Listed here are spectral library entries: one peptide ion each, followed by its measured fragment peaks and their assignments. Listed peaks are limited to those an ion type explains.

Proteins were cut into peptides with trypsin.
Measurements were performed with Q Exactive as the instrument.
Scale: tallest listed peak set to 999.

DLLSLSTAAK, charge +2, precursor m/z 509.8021
189.093 30 ST internal
200.144 32 y2-H2O
201.129 999 a2
211.109 32 b2-H2O
218.156 93 y2
229.123 147 b2
242.123 20 STA-H2O internal
260.128 32 STA internal
289.194 69 y3
331.165 25 STAA internal
389.216 19 SLST internal
390.247 57 y4
401.252 16 LSLS internal
477.278 60 y5
590.358 73 y6
659.370 21 y7-H2O
677.393 257 y7
790.489 22 y8
Confidence: 99%